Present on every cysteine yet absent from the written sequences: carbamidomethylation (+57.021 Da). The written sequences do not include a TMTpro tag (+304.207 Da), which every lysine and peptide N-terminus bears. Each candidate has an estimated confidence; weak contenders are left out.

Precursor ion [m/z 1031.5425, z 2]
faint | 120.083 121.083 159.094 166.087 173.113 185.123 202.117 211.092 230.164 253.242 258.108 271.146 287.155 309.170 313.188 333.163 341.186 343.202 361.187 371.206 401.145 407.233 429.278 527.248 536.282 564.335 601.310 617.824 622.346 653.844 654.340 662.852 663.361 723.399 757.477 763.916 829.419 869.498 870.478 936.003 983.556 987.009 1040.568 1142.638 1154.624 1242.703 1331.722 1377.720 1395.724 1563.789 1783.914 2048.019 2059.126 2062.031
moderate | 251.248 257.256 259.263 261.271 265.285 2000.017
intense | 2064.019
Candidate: M[+15.9949]AVTFIGNSTAIQELF
Conf.: 0.90
Elemental formula: C87[13C]7H149N19[15N]2O28S
Precursor mass error: -3.5 ppm
Share of listed intensity explained: 12%
Cleavages seen: 9 of 15
Neutral mass: 2061.070 Da
Peptide ends: one end was not made by the enzyme
Residues whose order the peaks leave open: M1-V3, S9-I12, Q13-E14
Fragment assignments: 166.087 is y1; 536.282 is y4; 622.346 is b3; 723.399 is b4; 870.478 is b5; 983.556 is b6; 1040.568 is b7; 1154.624 is b8; 1783.914 is b14; 1395.724 is b11-H2O; 120.083 is immonium F

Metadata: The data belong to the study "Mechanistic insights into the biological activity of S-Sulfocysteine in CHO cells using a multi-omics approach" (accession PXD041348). Origin (species): Cricetulus griseus. Conditions of this sample: run type: fraction series; strain: CHO-K1 GS; material: cells; extract: tryptic peptides, high pH reversed-phase fraction; fraction: fraction 4. The digestion used trypsin. For these measurements the instrument was timsTOF Pro.